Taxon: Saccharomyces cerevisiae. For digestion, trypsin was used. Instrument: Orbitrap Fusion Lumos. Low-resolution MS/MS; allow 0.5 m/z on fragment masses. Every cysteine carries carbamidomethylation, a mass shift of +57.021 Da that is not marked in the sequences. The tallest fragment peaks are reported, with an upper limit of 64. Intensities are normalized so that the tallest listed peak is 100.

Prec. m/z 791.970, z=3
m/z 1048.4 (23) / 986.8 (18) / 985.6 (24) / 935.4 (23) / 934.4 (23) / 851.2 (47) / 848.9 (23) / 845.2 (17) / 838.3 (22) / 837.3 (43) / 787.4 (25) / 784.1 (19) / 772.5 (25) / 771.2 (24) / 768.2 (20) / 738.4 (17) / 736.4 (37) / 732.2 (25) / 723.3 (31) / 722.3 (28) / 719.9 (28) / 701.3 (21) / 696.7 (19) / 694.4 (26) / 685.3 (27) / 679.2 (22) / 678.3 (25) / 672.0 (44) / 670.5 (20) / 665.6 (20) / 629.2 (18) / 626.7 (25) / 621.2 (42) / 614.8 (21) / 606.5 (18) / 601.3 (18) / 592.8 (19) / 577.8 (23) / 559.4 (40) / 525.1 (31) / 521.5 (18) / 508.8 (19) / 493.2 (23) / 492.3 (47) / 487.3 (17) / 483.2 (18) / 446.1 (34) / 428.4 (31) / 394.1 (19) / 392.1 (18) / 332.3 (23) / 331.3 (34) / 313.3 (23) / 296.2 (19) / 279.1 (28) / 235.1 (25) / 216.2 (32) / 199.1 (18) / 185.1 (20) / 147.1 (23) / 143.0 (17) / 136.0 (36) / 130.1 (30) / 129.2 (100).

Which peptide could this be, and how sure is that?
- SKDDIYDFEDNT[+79.9663]DDECNAK | 0.99

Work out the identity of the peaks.
y1+ (147.1), y4+ (492.3), y5+ (621.2), y6+ (736.4), y7+ (851.2), b2+ (216.2), b3+ (331.3), b4+ (446.1), b5+ (559.4), b6+ (722.3), b7+ (837.3), b10++ (614.8), b11++ (672.0), y1-H2O+ (129.2), y8-H3PO4+ (934.4), y9-H3PO4+ (1048.4), b2-NH3+ (199.1), a6+ (694.4), Y immonium (136.0), b7+ isotope (838.3)

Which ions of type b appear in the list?
b2, b3, b4, b5, b6, b7, b10 and b11.

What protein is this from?
Guanine nucleotide-binding protein subunit beta 1 (GPB1, Q08886), residues 150 to 168.

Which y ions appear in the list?
y1, y4, y5, y6 and y7.

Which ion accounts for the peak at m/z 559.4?
The identity of the m/z 559.4 peak is b5+: the first 5 residues (SKDDI), charge 1+.